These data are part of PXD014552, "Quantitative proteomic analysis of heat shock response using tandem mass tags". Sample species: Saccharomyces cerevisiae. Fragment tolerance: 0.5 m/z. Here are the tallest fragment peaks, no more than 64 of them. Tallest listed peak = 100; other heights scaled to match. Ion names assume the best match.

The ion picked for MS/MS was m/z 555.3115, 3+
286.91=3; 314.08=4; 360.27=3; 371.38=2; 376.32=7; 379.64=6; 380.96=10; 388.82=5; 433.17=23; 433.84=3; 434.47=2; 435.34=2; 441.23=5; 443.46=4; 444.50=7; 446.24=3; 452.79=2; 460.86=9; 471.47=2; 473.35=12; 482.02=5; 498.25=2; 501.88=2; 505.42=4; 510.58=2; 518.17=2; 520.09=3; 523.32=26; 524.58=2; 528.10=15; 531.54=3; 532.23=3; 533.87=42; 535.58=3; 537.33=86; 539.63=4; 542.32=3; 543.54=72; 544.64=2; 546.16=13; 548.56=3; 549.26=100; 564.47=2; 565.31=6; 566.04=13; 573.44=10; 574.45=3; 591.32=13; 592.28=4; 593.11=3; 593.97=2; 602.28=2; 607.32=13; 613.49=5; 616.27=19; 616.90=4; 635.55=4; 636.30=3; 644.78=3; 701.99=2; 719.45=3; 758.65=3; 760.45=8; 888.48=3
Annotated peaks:
549.26 → p-H2O+++
537.33 → b8++
433.17 → y2+
616.27 → b10++
591.32 → y4+
607.32 → b10-H2O++
566.04 → b9++
473.35 → b7++
380.96 → b5++
573.44 → y4-H2O+
760.45 → b5+
376.32 → y1+
613.49 → b4+
388.82 → y6++
592.28 → y4+ M+1
542.32 → b3+
719.45 → y5+
888.48 → b6+
574.45 → y4-H2O+ M+1
452.79 → y7++
Potential peptides:
- [TMT6plex]-QLAAM[Oxidation]QGQGTGK[TMT6plex] (secure, 99%)
PTMs: a TMT 6/10/11-plex tag on the N-terminus, oxidation on M5 and a TMT 6/10/11-plex tag on K12
Chemical formula: C64[13C]8H124N18[15N]2O22S
Explained intensity: 53%
Bonds covered: 9 of 11
From protein: Golgi to ER traffic protein 2 (GET2, P40056)
Residues the ladder does not order: Q1-A3